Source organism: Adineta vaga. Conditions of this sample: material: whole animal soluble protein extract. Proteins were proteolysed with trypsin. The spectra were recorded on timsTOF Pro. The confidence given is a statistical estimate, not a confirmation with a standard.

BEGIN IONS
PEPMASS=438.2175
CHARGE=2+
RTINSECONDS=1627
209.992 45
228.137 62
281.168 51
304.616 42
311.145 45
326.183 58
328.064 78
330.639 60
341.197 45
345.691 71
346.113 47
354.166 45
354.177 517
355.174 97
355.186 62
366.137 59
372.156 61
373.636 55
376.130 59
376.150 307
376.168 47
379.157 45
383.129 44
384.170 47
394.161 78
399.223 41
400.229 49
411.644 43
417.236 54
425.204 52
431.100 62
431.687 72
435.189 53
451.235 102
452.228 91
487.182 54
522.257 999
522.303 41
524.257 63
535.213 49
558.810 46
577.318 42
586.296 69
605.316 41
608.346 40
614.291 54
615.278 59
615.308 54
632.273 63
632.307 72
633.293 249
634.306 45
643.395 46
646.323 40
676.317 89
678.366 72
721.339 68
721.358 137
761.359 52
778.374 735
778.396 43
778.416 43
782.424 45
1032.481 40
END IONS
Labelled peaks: 425.204 -> y3 +YDK; 522.257 -> y4 +P; 721.358 -> y6 +AQ; 778.374 -> y7 +G; 354.177 -> b4; 451.235 -> b5 +P; 614.291 -> b6 +Y; 632.307 -> y5-H2O; 633.293 -> y5-NH3; 761.359 -> y7-NH3; 326.183 -> a4; 586.296 -> a6; 376.150 -> int. PYD
ID: PGAQPYDK
Confidence: 98%
Molecular formula: C39H58N10O13
Share of listed intensity explained: 55%
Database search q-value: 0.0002
Precursor neutral mass: 874.420 Da
Specificity: one end was not made by the enzyme
Residues whose order the peaks leave open: A3-Q4, D7-K8